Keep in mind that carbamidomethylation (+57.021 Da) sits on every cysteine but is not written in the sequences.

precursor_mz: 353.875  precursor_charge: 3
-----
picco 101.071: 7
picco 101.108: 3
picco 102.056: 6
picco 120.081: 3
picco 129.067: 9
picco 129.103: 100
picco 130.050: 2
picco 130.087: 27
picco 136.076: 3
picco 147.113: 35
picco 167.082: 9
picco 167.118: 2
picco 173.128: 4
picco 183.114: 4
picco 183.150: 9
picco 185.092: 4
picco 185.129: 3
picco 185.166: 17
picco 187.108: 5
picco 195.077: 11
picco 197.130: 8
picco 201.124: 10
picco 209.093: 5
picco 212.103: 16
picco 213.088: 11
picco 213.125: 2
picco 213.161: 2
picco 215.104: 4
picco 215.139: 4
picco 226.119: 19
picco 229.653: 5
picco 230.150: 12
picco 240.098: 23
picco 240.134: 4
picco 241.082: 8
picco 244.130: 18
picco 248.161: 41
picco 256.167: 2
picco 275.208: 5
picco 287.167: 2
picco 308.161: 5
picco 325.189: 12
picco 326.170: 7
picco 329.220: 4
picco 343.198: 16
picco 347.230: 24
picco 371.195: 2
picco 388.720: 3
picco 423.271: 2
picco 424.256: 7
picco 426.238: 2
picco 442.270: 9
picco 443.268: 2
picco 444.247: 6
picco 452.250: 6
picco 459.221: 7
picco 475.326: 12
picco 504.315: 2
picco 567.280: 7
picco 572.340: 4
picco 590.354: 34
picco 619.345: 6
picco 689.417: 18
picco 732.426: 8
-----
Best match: QELVDKVTK
Probability correct: 99%
Share of listed intensity explained: 71%; Backbone bonds with an ion: 6 of 8; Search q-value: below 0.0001
Fragment ions:
129.103  y1-H2O
248.161  y2
147.113  y1
590.354  y5
130.087  y1-NH3
347.230  y3
240.098  b2-H2O
689.417  y6
244.130  int(DK)
185.166  int(LV-CO)
343.198  a3
475.326  y4
230.150  y2-H2O
201.124  int(VT)
442.270  int(VDKV)
241.082  b2-NH3
101.071  a1
567.280  b5-H2O
452.250  b4-H2O
444.247  int(DKVT)
102.056  immonium E
229.653  y4-NH3 2+
187.108  int(VD-CO)
572.340  y5-H2O
329.220  y3-H2O
173.128  int(VT-CO)
215.104  int(VD)
183.114  int(VT-H2O)
101.108  immonium K
287.167  y5-NH3 2+
213.161  int(LV)
371.195  b3

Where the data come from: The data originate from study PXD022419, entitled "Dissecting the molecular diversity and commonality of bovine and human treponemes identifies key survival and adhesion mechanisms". The sample: material: cell pellet. Proteolytic enzyme: trypsin. Instrument of acquisition: Q Exactive.